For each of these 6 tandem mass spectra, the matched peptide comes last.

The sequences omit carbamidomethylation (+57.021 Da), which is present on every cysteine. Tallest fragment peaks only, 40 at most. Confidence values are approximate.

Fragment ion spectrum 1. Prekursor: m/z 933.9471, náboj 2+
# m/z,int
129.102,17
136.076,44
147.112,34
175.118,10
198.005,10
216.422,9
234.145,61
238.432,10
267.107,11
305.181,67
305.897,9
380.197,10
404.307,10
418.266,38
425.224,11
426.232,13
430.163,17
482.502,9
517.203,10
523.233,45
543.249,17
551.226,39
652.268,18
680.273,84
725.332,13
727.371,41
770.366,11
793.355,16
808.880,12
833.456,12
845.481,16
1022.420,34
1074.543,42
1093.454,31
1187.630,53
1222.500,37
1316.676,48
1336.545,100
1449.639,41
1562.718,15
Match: YSYHEINDAENLLASK (confidence 99%)
Monoisotopic mass: 1865.8796 Da; Protein's organism: Trichoplusia ni
Assignments:
* 129.102 = y1-H2O+
* 136.076 = imm(Y)
* 147.112 = y1+
* 234.145 = y2+
* 267.107 = int. HE
* 305.181 = y3+
* 380.197 = int. HEI
* 418.266 = y4+
* 517.203 = int. SYHE
* 523.233 = a4+
* 551.226 = b4+
* 680.273 = b5+
* 725.332 = b12++
* 727.371 = y13++
* 793.355 = b6+
* 808.880 = b14-NH3++
* 845.481 = y8+
* 1022.420 = b8+
* 1074.543 = y10+
* 1093.454 = b9+
* 1187.630 = y11+
* 1222.500 = b10+
* 1316.676 = y12+
* 1336.545 = b11+
* 1449.639 = b12+
* 1562.718 = b13+

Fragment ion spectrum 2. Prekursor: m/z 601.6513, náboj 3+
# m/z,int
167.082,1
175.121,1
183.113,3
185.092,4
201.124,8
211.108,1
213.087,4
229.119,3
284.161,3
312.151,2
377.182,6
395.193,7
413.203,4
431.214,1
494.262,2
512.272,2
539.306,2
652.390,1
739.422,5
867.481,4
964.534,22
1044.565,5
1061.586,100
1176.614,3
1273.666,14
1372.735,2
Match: EVTTVPDPPQSLNLHR (confidence 99%)
Monoisotopic mass: 1801.9323 Da; Protein's organism: Trichoplusia ni
Assignments:
* 175.121 = y1+
* 185.092 = int. PD-CO
* 201.124 = a2+
* 211.108 = b2-H2O+
* 213.087 = int. PD
* 229.119 = b2+
* 413.203 = b4-H2O+
* 431.214 = b4+
* 512.272 = b5-H2O+
* 539.306 = y4+
* 652.390 = y5+
* 739.422 = y6+
* 867.481 = y7+
* 964.534 = y8+
* 1044.565 = y9-NH3+
* 1061.586 = y9+
* 1176.614 = y10+
* 1273.666 = y11+
* 1372.735 = y12+

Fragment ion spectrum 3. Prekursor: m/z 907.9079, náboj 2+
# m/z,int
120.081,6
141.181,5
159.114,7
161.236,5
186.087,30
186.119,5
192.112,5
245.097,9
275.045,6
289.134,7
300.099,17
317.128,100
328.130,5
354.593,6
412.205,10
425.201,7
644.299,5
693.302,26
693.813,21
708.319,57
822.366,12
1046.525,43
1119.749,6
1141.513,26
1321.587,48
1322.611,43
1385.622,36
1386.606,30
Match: QGMLPM(+15.99)TFANPADYDK (confidence 90%)
Monoisotopic mass: 1813.8015 Da; Protein's organism: Trichoplusia ni
Assignments:
* 120.081 = imm(F)
* 186.087 = b2+
* 245.097 = int. PM(+15.99)
* 289.134 = a3+
* 300.099 = b3-NH3+
* 317.128 = b3+
* 412.205 = b4-H2O+
* 425.201 = y3+
* 693.302 = y12++
* 708.319 = y6+
* 822.366 = y7+
* 1141.513 = y10+
* 1385.622 = y12+

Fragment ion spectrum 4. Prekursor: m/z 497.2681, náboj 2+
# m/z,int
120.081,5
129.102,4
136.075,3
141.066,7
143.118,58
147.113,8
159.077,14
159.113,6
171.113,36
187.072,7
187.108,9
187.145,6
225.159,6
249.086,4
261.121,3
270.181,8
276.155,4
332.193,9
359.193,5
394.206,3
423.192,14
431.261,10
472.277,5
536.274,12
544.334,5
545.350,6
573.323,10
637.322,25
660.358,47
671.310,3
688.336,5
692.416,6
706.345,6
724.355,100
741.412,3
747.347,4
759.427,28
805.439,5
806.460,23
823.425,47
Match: GLVSTLM(+15.99)EK (confidence 99%)
Monoisotopic mass: 992.5212 Da
Assignments:
* 129.102 = y1-H2O+
* 143.118 = a2+
* 147.113 = y1+
* 159.113 = int. VS-CO
* 171.113 = b2+
* 187.108 = int. VS
* 270.181 = b3+
* 276.155 = y2+
* 359.193 = y3-CH4SO+
* 423.192 = y3+
* 472.277 = y4-CH4SO+
* 536.274 = y4+
* 573.323 = y5-CH4SO+
* 637.322 = y5+
* 660.358 = y6-CH4SO+
* 706.345 = y6-H2O+
* 724.355 = y6+
* 759.427 = y7-CH4SO+
* 823.425 = y7+

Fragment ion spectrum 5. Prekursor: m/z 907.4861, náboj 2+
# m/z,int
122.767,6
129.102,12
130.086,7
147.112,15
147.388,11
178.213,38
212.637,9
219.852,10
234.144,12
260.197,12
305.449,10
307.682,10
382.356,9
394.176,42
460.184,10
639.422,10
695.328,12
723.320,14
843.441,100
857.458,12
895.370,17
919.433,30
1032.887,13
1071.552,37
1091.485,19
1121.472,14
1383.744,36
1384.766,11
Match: KTSNPNTTLNPDATVLK (confidence 90%)
Monoisotopic mass: 1812.9581 Da; Protein's organism: Trichoplusia ni
Assignments:
* 129.102 = y1-H2O+
* 130.086 = y1-NH3+
* 147.112 = y1+
* 260.197 = y2+
* 843.441 = y16++
* 857.458 = y8+
* 1071.552 = b10+
* 1383.744 = y13+

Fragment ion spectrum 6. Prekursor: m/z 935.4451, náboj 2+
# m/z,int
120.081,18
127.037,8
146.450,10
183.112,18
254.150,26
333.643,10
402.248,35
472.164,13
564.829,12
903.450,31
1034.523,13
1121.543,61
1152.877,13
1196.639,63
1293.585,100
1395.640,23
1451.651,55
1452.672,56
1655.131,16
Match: LSAFGTGDSMEQMINIR (confidence 90%)
Monoisotopic mass: 1868.8761 Da; Protein's organism: Trichoplusia ni
Assignments:
* 120.081 = imm(F)
* 183.112 = b2-H2O+
* 254.150 = b3-H2O+
* 402.248 = y3+
* 1034.523 = y8+
* 1121.543 = y9+
* 1293.585 = y11+
* 1451.651 = y13+

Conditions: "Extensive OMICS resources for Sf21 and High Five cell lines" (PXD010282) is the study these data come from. Species in the dataset: Spodoptera frugiperda and Trichoplusia ni. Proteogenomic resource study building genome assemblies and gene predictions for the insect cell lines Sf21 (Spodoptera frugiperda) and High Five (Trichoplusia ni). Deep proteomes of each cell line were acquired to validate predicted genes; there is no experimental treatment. enzyme=trypsin. The peak lists were processed by MaxQuant, which moves fragments of known charge to their 1+ m/z.